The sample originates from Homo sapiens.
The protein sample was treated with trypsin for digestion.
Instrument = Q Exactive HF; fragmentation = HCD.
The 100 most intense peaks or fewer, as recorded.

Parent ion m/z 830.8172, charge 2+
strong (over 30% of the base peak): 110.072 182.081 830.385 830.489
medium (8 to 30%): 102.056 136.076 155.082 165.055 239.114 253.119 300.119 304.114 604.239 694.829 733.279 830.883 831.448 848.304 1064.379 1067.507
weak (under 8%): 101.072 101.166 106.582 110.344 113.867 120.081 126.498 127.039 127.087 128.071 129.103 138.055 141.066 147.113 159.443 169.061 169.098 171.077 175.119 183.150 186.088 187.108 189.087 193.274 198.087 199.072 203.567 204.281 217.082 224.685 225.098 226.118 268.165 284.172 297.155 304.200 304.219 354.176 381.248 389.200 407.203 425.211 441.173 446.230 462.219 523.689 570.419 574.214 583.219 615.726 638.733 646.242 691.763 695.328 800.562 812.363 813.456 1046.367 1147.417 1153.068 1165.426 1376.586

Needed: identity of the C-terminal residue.
Residue: tyrosine (Y).

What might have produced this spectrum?
* HTSDYEDTDTEGGAY (confidence 99%)

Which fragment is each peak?
182.08 is y1 | 253.12 is y2 | 239.11 is b2 | 441.17 is b4 | 604.24 is b5 | 733.28 is b6 | 848.30 is b7 | 1064.38 is b9 | 1165.43 is b10 | 583.22 is b10 2+ | 1046.37 is b9-H2O | 523.69 is b9-H2O 2+ | 1147.42 is b10-H2O | 574.21 is b10-H2O 2+ | 638.73 is b11-H2O 2+ | 171.08 is TS-H2O internal | 186.09 is GGA internal | 189.09 is TS internal | 199.07 is DT-H2O internal | 217.08 is DT internal | 304.11 is TSD internal | 102.06 is Imm-E | 110.07 is Imm-H | 136.08 is Imm-Y